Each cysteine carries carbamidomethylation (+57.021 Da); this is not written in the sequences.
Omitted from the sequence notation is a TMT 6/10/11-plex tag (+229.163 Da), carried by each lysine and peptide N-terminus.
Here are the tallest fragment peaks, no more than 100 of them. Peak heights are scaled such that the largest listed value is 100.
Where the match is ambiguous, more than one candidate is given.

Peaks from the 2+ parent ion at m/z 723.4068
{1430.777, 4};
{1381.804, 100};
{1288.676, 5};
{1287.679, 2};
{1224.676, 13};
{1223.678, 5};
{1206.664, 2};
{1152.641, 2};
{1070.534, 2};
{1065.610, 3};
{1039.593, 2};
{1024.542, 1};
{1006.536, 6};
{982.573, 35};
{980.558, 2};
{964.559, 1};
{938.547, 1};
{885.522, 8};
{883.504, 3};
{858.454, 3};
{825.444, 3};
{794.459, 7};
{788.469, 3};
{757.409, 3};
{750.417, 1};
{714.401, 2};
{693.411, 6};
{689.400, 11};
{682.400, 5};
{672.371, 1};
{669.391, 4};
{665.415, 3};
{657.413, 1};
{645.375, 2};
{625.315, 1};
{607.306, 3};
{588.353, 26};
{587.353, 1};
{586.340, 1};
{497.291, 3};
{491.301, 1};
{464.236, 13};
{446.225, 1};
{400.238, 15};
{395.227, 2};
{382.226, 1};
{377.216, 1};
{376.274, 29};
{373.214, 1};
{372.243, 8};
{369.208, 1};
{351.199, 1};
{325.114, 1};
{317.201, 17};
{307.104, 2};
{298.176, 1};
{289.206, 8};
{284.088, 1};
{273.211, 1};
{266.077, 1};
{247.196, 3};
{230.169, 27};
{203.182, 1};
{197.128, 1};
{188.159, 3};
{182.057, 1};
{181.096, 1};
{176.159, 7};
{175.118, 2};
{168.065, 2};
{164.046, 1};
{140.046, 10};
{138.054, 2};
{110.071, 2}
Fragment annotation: 230.169 [tag ion] | 289.206 [a_1] | 298.176 [int. PVT] | 317.201 [b_1] | 376.274 [y_1] | 395.227 [int. PPVT] | 400.238 [b_2-CH4SO] | 446.225 [b_2-H2O] | 464.236 [b_2] | 491.301 [y_2] | 497.291 [b_3-CH4SO] | 588.353 [y_3] | 607.306 [int. PPVTPD] | 672.371 [y_4-NH3] | 689.400 [y_4] | 693.411 [b_5-CH4SO] | 714.401 [p-H2O++] | 757.409 [b_5] | 788.469 [y_5] | 794.459 [b_6-CH4SO] | 858.454 [b_6] | 885.522 [y_6] | 964.559 [y_7-H2O] | 982.573 [y_7] | 1006.536 [b_8-CH4SO] | 1065.610 [y_8-CH4SO] | 1070.534 [b_8]
Candidate sequences: {"SM[+15.9949]PPVTPDK": "firm, 99%"}
Modifications: oxidation on M2; Precursor error: -0.8 ppm; Bonds covered: 8 of 8; From protein: VWFA domain-containing protein (NEMVEDRAFT_v1g207953, A7S7E3); Species: Nematostella vectensis; Precursor neutral mass: 1444.799 Da; Stretches of unproven order: none

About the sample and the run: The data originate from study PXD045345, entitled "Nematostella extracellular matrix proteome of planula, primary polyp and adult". Sample from Nematostella vectensis. Conditions of this sample: material: decellularized mesoglea (extracellular matrix). Proteolytic enzyme: trypsin. The instrument was Q Exactive.